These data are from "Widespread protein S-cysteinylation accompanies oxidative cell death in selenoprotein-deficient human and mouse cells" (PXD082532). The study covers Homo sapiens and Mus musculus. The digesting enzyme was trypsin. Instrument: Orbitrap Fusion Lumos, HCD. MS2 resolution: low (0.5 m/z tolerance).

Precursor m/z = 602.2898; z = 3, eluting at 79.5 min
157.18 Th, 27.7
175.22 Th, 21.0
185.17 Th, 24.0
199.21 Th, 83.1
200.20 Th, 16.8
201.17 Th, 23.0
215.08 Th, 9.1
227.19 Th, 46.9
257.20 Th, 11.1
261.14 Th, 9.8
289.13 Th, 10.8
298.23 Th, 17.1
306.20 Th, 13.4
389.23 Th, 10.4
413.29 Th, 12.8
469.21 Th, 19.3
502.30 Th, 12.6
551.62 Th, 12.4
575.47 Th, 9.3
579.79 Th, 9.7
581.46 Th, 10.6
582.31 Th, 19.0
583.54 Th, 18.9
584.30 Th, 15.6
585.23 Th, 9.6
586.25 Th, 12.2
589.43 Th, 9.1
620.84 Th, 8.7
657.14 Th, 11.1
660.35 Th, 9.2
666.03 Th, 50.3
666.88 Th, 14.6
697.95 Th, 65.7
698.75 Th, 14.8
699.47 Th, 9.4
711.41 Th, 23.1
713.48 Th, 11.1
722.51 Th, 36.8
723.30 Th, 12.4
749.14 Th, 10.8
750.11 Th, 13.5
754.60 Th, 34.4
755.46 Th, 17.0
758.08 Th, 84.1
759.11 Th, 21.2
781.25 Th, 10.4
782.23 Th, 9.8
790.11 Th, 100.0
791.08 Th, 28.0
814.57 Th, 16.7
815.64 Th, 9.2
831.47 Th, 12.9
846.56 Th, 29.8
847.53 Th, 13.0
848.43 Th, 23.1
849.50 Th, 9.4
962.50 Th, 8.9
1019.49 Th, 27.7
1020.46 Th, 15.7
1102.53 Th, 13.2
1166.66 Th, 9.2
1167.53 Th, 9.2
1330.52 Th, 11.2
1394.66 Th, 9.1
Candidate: ILALC[Nethylmaleimide]M[Oxidation]GNHELYMR - 99%
PTMs: N-ethylmaleimide on C5 and oxidation on M6; Molecular formula: C78H125N21O22S3; Mass error: +0.3 ppm; Intensity explained: 46%; Observed mass: 1803.848 Da
Labelled peaks:
157.18 Th, 27.7 n/a
175.22 Th, 21.0 y1
185.17 Th, 24.0 n/a
199.21 Th, 83.1 a2
200.20 Th, 16.8 n/a
201.17 Th, 23.0 n/a
215.08 Th, 9.1 n/a
227.19 Th, 46.9 b2
257.20 Th, 11.1 n/a
261.14 Th, 9.8 n/a
289.13 Th, 10.8 y2-17
298.23 Th, 17.1 b3
306.20 Th, 13.4 y2
389.23 Th, 10.4 n/a
413.29 Th, 12.8 b7-18^2
469.21 Th, 19.3 y3
502.30 Th, 12.6 n/a
551.62 Th, 12.4 n/a
575.47 Th, 9.3 n/a
579.79 Th, 9.7 n/a
581.46 Th, 10.6 n/a
582.31 Th, 19.0 y4
583.54 Th, 18.9 n/a
584.30 Th, 15.6 n/a
585.23 Th, 9.6 n/a
586.25 Th, 12.2 n/a
589.43 Th, 9.1 n/a
620.84 Th, 8.7 n/a
657.14 Th, 11.1 n/a
660.35 Th, 9.2 n/a
666.03 Th, 50.3 n/a
666.88 Th, 14.6 n/a
697.95 Th, 65.7 y10^2
698.75 Th, 14.8 n/a
699.47 Th, 9.4 n/a
711.41 Th, 23.1 y5
713.48 Th, 11.1 n/a
722.51 Th, 36.8 n/a
723.30 Th, 12.4 n/a
749.14 Th, 10.8 n/a
750.11 Th, 13.5 n/a
754.60 Th, 34.4 y11^2
755.46 Th, 17.0 n/a
758.08 Th, 84.1 n/a
759.11 Th, 21.2 n/a
781.25 Th, 10.4 n/a
782.23 Th, 9.8 n/a
790.11 Th, 100.0 y12^2
791.08 Th, 28.0 n/a
814.57 Th, 16.7 n/a
815.64 Th, 9.2 n/a
831.47 Th, 12.9 n/a
846.56 Th, 29.8 y13^2
847.53 Th, 13.0 n/a
848.43 Th, 23.1 y6
849.50 Th, 9.4 y6 iso1
962.50 Th, 8.9 y7
1019.49 Th, 27.7 y8
1020.46 Th, 15.7 y8 iso1
1102.53 Th, 13.2 n/a
1166.66 Th, 9.2 y9
1167.53 Th, 9.2 n/a
1330.52 Th, 11.2 n/a
1394.66 Th, 9.1 y10